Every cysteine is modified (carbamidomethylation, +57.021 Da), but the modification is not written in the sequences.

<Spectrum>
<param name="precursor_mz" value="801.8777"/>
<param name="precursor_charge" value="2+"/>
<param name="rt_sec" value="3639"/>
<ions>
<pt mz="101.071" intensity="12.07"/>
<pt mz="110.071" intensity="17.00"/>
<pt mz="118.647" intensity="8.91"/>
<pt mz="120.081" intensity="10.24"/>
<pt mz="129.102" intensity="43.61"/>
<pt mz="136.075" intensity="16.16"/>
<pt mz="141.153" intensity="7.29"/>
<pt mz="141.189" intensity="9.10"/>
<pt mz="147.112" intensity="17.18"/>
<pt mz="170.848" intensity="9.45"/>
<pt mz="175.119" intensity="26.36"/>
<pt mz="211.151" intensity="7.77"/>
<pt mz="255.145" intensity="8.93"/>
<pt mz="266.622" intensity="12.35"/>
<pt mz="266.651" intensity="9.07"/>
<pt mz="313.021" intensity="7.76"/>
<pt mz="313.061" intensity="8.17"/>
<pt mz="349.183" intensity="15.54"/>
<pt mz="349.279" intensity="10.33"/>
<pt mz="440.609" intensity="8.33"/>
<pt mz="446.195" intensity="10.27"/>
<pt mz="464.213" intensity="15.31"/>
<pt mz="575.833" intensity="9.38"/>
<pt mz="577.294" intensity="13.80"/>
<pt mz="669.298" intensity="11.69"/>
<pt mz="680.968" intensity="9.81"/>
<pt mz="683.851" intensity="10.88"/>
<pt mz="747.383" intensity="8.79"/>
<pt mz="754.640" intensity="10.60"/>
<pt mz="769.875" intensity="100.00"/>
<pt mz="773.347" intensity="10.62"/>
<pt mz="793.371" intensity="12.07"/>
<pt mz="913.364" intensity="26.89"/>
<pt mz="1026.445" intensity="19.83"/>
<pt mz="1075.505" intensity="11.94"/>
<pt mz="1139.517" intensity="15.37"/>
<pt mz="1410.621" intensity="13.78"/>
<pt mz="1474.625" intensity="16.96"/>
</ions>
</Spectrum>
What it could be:
- KGYDIIEDM(+15.99)YSPR, probability 99%
Modified residues: oxidation on M9 | Chemical formula: C70H107N17O24S | Monoisotopic mass: 1601.7396 Da | Precursor error: +0.8 ppm | Share of listed intensity explained: 54% | Order not fixed by the main ion series: G2-Y3, E7-D8, M9-P12
Ion assignments:
769.875	parent-CH4SO++
913.364	y7
175.119	y1
1026.445	y8
1474.625	y12
136.075	immonium Y
349.183	b3
1139.517	y9
464.213	b4
577.294	b5
1410.621	b12-H2O
793.371	parent-NH3++
669.298	y5
446.195	b4-H2O
255.145	y2-NH3

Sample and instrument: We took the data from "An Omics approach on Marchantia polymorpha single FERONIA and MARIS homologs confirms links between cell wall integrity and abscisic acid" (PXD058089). Source species: Marchantia polymorpha. Conditions of this sample: run type: fraction series; material: thallus with rhizoids; pooled conditions: Tak-1, Tak-2, Mpfer-1, Mpmri-1; extract: strong cation exchange fractionation; fraction: SCX fraction 8. Proteins were digested with trypsin. Acquisition: HCD on Q Exactive Plus.